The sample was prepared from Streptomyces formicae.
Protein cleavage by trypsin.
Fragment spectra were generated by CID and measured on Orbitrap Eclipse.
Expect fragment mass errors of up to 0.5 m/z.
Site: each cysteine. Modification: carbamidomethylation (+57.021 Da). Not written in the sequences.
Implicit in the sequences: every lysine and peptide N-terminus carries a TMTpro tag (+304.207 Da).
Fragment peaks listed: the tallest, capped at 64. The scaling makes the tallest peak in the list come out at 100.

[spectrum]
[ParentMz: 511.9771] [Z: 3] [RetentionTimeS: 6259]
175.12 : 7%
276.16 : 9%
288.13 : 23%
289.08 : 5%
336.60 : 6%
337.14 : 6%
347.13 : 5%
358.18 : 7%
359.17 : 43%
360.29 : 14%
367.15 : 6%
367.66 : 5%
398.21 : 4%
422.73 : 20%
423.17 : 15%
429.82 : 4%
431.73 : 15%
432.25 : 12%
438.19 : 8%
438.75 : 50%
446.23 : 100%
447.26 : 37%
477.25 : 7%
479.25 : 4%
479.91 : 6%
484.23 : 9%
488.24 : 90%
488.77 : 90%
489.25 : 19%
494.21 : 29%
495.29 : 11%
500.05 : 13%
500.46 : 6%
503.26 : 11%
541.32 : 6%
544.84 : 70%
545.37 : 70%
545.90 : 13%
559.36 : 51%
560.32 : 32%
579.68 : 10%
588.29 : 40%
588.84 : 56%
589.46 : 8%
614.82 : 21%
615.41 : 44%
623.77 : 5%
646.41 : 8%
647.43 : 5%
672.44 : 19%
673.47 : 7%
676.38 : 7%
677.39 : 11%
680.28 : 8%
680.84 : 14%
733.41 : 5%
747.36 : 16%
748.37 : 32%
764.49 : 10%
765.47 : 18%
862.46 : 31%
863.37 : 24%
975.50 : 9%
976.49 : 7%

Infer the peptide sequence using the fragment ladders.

Since the precursor at m/z 511.9771 has charge 3+, its neutral mass is 1532.909 Da.

y ladder, read from the C-terminal end, beginning with water plus a proton (19.018):
y1 175.12: +156.10 = R
y2 288.13: +113.01 = L/I
y3 359.17: +71.04 = A
y4 446.23: +87.06 = S
y5 559.36: +113.13 = L/I
y6 672.44: +113.08 = L/I
Whole peptide (MH+) minus the last y ion: 861.48 = a gap that this step does not resolve

Here is the b series, read from the N-terminus and starting from a proton (1.007):
b ion 646.41: +645.40 = a gap that this step does not resolve
b ion 733.41: +87.00 = S
b ion 862.46: +129.05 = E
b ion 975.50: +113.04 = L/I

Putting the steps together: {645.40}SELLSALR. This is not a full sequence. L = Leu or Ile.

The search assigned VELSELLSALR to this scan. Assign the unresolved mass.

The gap of 645.40 is (tmtpro)-VEL, calculated 645.402.
Peptide mass: 1532.910 Da (calculated).

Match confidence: secure
Annotated peaks: 446.23 [y4] | 488.24 [b6++] | 544.84 [b7++] | 588.84 [b8++] | 559.36 [y5] | 359.17 [y3] | 447.26 [y4 isotope] | 862.46 [b5] | 288.13 [y2] | 614.82 [b9-H2O++] | 422.73 [b5-H2O++] | 672.44 [y6] | 431.73 [b5++] | 680.84 [b10++] | 360.29 [y3 isotope] | 975.50 [b6] | 646.41 [b3] | 175.12 [y1] | 673.47 [y6 isotope] | 336.60 [y6++] | 541.32 [y5-H2O] | 623.77 [b9++] | 733.41 [b4] | 479.25 [b6-H2O++]